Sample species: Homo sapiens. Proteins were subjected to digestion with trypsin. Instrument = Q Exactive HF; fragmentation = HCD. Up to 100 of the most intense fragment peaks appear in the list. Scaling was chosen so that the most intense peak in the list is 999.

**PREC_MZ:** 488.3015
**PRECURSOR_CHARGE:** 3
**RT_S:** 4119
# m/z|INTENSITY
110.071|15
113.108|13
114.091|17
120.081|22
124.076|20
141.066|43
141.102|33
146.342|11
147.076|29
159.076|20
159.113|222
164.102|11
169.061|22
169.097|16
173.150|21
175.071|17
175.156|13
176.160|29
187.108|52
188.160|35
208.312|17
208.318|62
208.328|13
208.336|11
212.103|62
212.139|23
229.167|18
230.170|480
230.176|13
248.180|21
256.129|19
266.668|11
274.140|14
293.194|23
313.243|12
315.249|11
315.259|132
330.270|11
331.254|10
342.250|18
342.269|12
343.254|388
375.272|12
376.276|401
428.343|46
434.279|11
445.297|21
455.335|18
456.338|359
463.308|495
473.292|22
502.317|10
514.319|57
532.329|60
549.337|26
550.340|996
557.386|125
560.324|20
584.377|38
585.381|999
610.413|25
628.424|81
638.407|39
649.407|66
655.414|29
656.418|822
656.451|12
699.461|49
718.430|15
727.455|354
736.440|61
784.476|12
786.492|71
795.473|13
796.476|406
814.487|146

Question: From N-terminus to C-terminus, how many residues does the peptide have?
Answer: Peptide length = 10 residues.

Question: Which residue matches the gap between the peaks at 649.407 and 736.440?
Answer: gap=87.033; residue=serine (S); residue mass=87.032

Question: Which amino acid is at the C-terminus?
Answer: Lysine, symbol K.

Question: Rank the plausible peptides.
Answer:
1. (+229.16)-LLEAASVSSK(+229.16) - 0.99

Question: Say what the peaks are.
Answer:
585.381 → b(3)
550.340 → y(3)
656.418 → b(4)
463.308 → y(2)
230.170 → intact tag
796.476 → b(6)-H2O
376.276 → y(1)
343.254 → b(1)
456.338 → b(2)
727.455 → b(5)
159.113 → int. SV-CO
814.487 → b(6)
315.259 → a(1)
557.386 → a(3)
628.424 → a(4)
786.492 → a(6)
649.407 → y(4)
736.440 → y(5)
532.329 → y(3)-H2O
187.108 → int. SV
699.461 → a(5)
428.343 → a(2)
141.066 → int. AS-H2O
638.407 → b(4)-H2O
147.076 → int. SS-CO
445.297 → y(2)-H2O
159.076 → int. AS
256.129 → int. SVS-H2O
175.071 → int. SS
169.097 → int. SV-H2O
718.430 → y(5)-H2O
274.140 → int. SVS
266.668 → y(3)-H2O++

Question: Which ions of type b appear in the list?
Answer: b1, b2, b3, b4, b5 and b6.

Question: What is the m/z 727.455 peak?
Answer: Ion b(5) is the peak at m/z 727.455: the first 5 residues (LLEAA), charge 1+.

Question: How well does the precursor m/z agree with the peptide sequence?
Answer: m/z calculated: 488.3009. Resulting error: +1.3 ppm.

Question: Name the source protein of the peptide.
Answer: Desmoplakin (DSP, P15924), residues 2802 to 2811.